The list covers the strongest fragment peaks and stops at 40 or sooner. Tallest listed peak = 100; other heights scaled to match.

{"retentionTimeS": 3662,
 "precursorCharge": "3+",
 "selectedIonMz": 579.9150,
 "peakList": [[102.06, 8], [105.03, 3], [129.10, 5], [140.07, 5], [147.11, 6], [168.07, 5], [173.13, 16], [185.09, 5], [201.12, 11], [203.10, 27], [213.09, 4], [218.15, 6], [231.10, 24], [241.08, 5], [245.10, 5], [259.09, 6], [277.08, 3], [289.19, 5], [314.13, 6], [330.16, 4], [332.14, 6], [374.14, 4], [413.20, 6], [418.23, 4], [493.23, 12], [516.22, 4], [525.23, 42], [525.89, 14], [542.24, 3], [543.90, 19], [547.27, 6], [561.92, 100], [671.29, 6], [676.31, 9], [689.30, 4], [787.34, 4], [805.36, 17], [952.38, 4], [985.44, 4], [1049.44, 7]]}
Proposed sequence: TETVEEPM[Oxidation]EEEEAAK
Est. probability: 99%
Not ruled out: none found
Modified residues: oxidation on M8 | Formula: C70H112N16O33S | Calculated monoisotopic mass: 1736.7298 Da | Explained intensity: 61% | Bonds covered: 10 of 14 | Stretches of unproven order: T1-E2, V4-E6, P7-M8
Peak identities:
| m/z | ion |
|---|---|
| 102.06 | Imm-E |
| 129.10 | y1-H2O |
| 147.11 | y1 |
| 201.12 | y2-NH3 |
| 203.10 | a2 |
| 213.09 | b2-H2O |
| 218.15 | y2 |
| 231.10 | b2 |
| 241.08 | int EE-H2O |
| 245.10 | int PM[Oxidation] |
| 259.09 | int EE |
| 277.08 | int M[Oxidation]E |
| 289.19 | y3 |
| 314.13 | b3-H2O |
| 330.16 | int ETV |
| 332.14 | b3 |
| 374.14 | int EPM[Oxidation] |
| 413.20 | b4-H2O |
| 418.23 | y4 |
| 493.23 | y9-CH4SO²⁺ |
| 516.22 | y9-H2O²⁺ |
| 525.23 | y9²⁺ |
| 542.24 | b5-H2O |
| 547.27 | y5 |
| 671.29 | b6-H2O |
| 676.31 | y6 |
| 689.30 | b6 |
| 787.34 | y7-H2O |
| 805.36 | y7 |
| 985.44 | y9-CH4SO |
| 1049.44 | y9 |

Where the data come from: Sample source (organism): Homo sapiens. Recorded for this sample: material: colorectal tissue, microdissected cells (FFPE); clinical group: normal mucosa. Cleavage enzyme: trypsin. Ion dissociation was performed by HCD.